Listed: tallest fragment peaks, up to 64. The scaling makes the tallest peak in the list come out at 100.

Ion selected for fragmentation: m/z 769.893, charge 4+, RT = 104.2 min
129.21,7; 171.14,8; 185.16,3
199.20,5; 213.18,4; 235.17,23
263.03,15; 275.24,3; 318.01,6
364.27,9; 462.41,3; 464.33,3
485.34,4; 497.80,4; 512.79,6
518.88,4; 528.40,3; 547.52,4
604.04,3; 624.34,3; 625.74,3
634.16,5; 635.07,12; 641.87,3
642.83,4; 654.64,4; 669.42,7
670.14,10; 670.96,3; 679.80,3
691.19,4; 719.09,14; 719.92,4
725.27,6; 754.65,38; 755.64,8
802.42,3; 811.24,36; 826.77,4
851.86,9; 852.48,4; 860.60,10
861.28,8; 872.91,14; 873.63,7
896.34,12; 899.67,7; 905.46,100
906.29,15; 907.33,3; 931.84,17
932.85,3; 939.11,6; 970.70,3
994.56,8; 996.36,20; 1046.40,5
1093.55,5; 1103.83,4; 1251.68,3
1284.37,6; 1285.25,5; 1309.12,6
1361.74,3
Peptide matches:
  DFTPPENADVEAAVLAVAETELREAYKK (high, 99%)
Mods: none
Calculated mass: 3075.5401 Da
Matched intensity: 57%
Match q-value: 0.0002
Measured neutral mass: 3075.543 Da
Residues the ladder does not order: D1-F2, P5-V10, V17-E19, E21-Y26
Peak assignments: 275.24 y2; 518.88 y8^2; 719.09 y12^2; 754.65 y13^2; 811.24 y14^2; 860.60 y15^2; 896.34 y16^2; 931.84 y17^2; 996.36 y18^2; 872.91 y24^3; 905.46 y25^3; 263.03 b2; 364.27 b3; 970.70 b19^2; 235.17 a2; 851.86 y15-H2O^2 or y15-NH3^2

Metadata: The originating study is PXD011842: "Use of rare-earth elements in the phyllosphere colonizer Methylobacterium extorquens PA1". Taxonomy: Methylorubrum extorquens PA1. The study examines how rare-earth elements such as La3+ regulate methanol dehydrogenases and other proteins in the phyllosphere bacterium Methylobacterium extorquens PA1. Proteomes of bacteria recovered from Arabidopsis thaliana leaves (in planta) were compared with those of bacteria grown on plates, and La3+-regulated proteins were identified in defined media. Conditions of this sample: strain: PA1; material: bacterial cells. Digestion of the proteins employed trypsin. Mass spectrometer Orbitrap Fusion, fragmentation HCD. The fragment scans are low resolution (about ±0.5 m/z).